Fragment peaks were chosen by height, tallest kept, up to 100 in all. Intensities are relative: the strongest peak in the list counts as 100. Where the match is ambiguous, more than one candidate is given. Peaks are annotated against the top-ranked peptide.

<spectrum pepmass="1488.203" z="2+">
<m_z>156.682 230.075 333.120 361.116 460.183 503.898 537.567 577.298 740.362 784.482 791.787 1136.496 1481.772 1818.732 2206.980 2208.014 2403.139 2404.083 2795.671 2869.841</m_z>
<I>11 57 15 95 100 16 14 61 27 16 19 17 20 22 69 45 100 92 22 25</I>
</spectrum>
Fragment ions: 577.298 y5, 740.362 y6 +Y, 2206.980 y19, 2403.139 y21 +PV, 230.075 b2 +DN, 361.116 b3 +M, 460.183 b4 +V, 333.120 a3
Best match: DNMVIPVPEAESNIAYYESIYPGEFK
Certainty: fairly confident, 90%
Modifications: none
Calculated monoisotopic mass: 2974.3946 Da
Intensity explained: 62%
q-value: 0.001
Observed mass: 2974.391 Da

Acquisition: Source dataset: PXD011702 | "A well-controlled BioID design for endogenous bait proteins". Organism: Homo sapiens. Proteins were digested with trypsin. The data come from Q Exactive. The software merged each recognised isotope cluster into one peak at charge 1.